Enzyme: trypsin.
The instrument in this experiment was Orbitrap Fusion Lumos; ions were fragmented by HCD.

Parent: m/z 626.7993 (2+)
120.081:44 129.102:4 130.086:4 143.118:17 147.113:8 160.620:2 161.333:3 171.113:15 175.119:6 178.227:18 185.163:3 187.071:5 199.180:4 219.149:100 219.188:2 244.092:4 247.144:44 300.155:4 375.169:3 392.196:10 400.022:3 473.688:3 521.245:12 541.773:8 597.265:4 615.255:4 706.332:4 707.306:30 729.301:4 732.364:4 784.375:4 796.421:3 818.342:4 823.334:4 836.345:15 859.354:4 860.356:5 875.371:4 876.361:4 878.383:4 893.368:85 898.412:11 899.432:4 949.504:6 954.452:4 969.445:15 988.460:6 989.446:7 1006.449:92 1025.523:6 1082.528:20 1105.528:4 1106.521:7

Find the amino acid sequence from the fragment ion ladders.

In neutral form, the 2+ precursor at m/z 626.7993 has a mass of 1251.584 Da.

y ladder from the C-terminus, baseline water + proton = 19.018:
y1 147.113: +128.095 = K
y3 392.196: +245.083 = a gap that may be M + N (this step gives no order)
y4 521.245: +129.049 = E
y? 707.306: +186.061 = a gap that may be W, or A + D, or E + G (this step gives no order)
y? 836.345: +129.039 = E
y? 893.368: +57.023 = G
y? 1006.449: +113.081 = L/I
y? 1105.528: +99.079 = V
Mass difference, last y ion to MH+: 147.06 = F

b series, N-terminal end first, starting from the mass of a proton (1.007):
b2 247.144: +246.137 = a gap that may be F + V (this step gives no order)
b? 732.364: +485.220 = unidentified residues

Combined: FVLGE[gap 186.061]E[gap 245.083]K. These steps give only the mass of each gap. Each L may be isoleucine.

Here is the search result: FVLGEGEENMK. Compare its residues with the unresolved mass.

186.061: GE, 186.064 by calculation
245.083: NM, 245.083 by calculation
Total: 1251.581 Da calculated, 1251.584 Da from the precursor.

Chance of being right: 0.99
Peak labels:
ion	m/z
F immonium	120.081
y_1-H2O	129.102
y_1-NH3	130.086
LG-CO internal	143.118
y_1	147.113
LG internal	171.113
GE internal	187.071
a_2	219.149
EN internal	244.092
b_2	247.144
LGE internal	300.155
y_3-NH3	375.169
y_3	392.196
y_4	521.245
y_6	707.306
b_7	732.364
y_7-H2O	818.342
y_7	836.345
y_8-H2O	875.371
y_8	893.368
y_9	1006.449
y_10	1105.528